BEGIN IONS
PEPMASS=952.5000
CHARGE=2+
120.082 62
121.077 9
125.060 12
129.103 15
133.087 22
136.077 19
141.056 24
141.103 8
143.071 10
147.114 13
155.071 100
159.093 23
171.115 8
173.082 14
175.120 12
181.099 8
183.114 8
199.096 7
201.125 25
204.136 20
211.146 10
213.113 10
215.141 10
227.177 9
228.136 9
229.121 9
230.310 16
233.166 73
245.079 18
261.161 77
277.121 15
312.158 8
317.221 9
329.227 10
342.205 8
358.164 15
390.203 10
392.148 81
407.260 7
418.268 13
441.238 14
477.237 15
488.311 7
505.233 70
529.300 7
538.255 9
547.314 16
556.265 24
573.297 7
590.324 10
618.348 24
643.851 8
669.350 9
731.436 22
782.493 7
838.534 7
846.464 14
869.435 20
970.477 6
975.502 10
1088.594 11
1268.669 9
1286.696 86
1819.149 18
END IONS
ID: unidentified
Measured neutral mass: 1902.985 Da

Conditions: Taxonomy: Homo sapiens. Conditions of this sample: strain: Jurkat clone E6-1; material: cells; medium: RPMI-1640 with 10% FBS. Proteolytic enzyme: trypsin. The measurements were made on Q Exactive. Where isotope peaks gave a fragment's charge, it was converted to its singly charged m/z.